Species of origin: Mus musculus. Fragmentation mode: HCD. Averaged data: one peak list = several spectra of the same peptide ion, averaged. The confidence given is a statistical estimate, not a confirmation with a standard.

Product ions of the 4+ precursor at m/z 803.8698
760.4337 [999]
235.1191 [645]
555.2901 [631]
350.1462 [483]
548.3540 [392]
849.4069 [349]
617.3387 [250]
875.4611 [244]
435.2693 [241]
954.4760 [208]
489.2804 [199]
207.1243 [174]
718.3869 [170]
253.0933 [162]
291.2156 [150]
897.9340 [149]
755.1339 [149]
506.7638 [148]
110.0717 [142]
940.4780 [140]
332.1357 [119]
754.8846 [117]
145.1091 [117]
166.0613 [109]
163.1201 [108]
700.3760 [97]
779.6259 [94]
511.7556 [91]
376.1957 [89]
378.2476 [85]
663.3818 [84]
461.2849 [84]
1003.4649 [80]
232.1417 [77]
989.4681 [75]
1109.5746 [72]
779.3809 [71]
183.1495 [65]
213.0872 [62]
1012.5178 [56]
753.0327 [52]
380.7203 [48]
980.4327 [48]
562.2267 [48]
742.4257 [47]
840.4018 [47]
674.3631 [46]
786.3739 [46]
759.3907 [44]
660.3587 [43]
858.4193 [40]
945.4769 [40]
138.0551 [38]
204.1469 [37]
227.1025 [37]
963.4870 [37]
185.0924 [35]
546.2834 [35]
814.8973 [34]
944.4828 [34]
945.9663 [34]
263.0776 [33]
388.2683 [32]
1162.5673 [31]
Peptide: [iTRAQ4plex]-SSGLQTPEC[Carbamidomethyl]LS[Phospho]REGS[Phospho]PIPHDPDLGSK[iTRAQ4plex]
Confidence: 0.95
Theoretical neutral mass: 3211.4502 Da | Explained intensity: 75% | Cleavages seen: 16 of 25 | Organism: Mus musculus
Annotated peaks:
110.07: Imm-H
145.11: whole tag
185.09: int. DP-CO
204.15: a1
207.12: int. PH-CO
213.09: int. DP
227.10: int. PE
232.14: b1
235.12: int. PH
253.09: int. HD
291.22: y1
350.15: int. PHD
376.20: b3
378.25: y2
380.72: y6++
435.27: y3
461.28: a4
489.28: b4
506.76: y8++
546.28: y9-H2O++
548.35: y4
555.29: y9++
562.23: int. PHDPD
617.34: b5
660.36: y11++
663.38: y5
700.38: b6-H2O
718.39: b6
742.43: y6-H2O
760.43: y6
779.38: parent-H3PO4++++
779.63: parent-H3PO4++++ isotope
814.90: b14-H3PO4++
875.46: y7
944.48: b8
945.48: b8 isotope
1003.46: b17-H3PO4++
1012.52: y8
1109.57: y9